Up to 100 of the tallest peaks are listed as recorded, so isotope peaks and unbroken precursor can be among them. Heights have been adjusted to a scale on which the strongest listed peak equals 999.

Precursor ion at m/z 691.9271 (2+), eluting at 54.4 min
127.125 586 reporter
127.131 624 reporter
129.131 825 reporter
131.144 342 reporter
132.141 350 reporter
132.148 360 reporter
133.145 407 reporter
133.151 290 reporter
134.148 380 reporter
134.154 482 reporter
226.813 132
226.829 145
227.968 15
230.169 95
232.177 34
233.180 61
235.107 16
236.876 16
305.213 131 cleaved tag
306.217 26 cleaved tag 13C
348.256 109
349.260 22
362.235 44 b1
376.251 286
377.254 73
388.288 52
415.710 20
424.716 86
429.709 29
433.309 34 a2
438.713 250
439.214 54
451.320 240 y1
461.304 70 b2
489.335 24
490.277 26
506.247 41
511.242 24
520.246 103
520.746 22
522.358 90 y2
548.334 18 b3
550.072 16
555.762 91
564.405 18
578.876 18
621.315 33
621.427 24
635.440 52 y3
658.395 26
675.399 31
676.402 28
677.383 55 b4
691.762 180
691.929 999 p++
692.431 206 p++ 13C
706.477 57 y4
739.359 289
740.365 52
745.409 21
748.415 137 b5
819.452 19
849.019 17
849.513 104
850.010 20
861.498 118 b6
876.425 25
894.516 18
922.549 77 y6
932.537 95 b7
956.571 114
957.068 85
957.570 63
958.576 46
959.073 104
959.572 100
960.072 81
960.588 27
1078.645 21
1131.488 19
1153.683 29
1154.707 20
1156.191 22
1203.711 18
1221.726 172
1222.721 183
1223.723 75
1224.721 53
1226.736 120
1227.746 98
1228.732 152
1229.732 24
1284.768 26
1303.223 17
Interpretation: [TMTpro]-GVSEALAK[TMTpro], very high, 99%
Formula: C49[13C]14H109N11[15N]4O18; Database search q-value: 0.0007; Source protein: TolA protein (Bd0676, Q6MQ11); Residues whose order the peaks leave open: none

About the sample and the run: Sampled organism(s): Bdellovibrio bacteriovorus HD100. Recorded for this sample: strain: HD100 and K-12 MG1655; material: cell pellet; genotype: wild type; medium: Ca/HEPES buffer. Protein digestion was performed with trypsin. The measurements were made on Orbitrap Fusion Lumos.